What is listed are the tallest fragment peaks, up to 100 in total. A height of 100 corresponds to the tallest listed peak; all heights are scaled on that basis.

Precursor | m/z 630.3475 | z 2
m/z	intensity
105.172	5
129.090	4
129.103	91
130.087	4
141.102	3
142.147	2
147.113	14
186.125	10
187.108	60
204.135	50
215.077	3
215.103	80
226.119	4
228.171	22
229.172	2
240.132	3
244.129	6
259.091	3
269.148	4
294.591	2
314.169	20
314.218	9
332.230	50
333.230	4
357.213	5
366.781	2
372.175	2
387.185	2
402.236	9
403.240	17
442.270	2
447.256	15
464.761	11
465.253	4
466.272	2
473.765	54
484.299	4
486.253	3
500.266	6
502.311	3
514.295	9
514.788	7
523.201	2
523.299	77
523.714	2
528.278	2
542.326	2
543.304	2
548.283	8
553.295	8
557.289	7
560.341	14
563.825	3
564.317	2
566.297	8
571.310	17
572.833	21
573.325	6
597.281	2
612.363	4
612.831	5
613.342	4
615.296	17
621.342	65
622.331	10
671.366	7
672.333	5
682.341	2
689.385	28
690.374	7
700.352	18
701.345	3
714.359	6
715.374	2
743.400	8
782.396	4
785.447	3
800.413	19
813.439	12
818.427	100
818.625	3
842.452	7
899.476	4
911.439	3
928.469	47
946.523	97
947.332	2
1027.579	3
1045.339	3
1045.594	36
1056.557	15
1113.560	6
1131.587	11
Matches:
1. DVVKEEIDKGK - confident, 99%
Modified residues: none | Error: +2.8 ppm | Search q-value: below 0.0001 | Species: Methanococcus maripaludis | Order not fixed by the main ion series: none
Fragment annotation: y1-H2O 129.103, y1-NH3 130.087, y1 147.113, y2-H2O 186.125, a2 187.108, y2 204.135, b2 215.103, int(VK) 228.171, int(DK) 244.129, int(EE) 259.091, b3 314.169, y3-H2O 314.218, y3 332.230, int(VKE) 357.213, int(EEI) 372.175, b4 442.270, y4 447.256, y8-H2O++ 464.761, y8-NH3++ 465.253, y8++ 473.765, int(VKEE) 486.253, y9-H2O++ 514.295, y9-NH3++ 514.788, y9++ 523.299, y5-H2O 542.326, b10-H2O++ 548.283, b5-H2O 553.295, b10++ 557.289, y5 560.341, y10-H2O++ 563.825, y10-NH3++ 564.317, b5 571.310, y10++ 572.833, parent-H2O++ 621.342, b6-H2O 682.341, y6 689.385, b6 700.352, a7 785.447, y7-H2O 800.413, b7 813.439, y7 818.427, b8-NH3 911.439, b8 928.469, y8 946.523, y9-H2O 1027.579, y9 1045.594, b9 1056.557

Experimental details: The study's record names Nitratidesulfovibrio vulgaris str. Hildenborough and Methanococcus maripaludis S2. The sample: treatment: monoculture; material: whole cells; medium: CCMA medium, anaerobic, 37 °C; time: stationary phase. The digest was prepared with trypsin. MS instrument: Orbitrap Exploris 480 | fragmentation: HCD.